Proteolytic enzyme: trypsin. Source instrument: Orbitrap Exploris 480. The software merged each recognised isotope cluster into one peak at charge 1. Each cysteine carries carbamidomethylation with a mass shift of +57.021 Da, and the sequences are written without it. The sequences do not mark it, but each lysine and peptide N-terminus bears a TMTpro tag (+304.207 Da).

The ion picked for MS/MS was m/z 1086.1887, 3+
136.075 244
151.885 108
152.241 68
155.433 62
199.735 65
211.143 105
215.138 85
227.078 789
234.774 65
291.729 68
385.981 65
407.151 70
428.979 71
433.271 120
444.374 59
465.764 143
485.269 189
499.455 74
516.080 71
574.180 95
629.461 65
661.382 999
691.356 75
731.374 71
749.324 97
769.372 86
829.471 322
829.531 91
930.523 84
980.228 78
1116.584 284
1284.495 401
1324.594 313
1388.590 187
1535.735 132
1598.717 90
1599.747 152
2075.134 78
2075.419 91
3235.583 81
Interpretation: QLDPATGEYTLTPLPAPCVDTGM[Oxidation]GM[Oxidation]ER (60%)
Precursor neutral mass: 3255.544 Da
Explained peaks:
m/z 1284.495: y11
m/z 433.271: b1
m/z 661.382: b3
m/z 829.471: b5
m/z 930.523: b6
m/z 1116.584: b8
m/z 749.324: y7-CH4SO
m/z 1388.590: y13-CH4SO
m/z 1598.717: y15-CH4SO
m/z 136.075: imm(Y)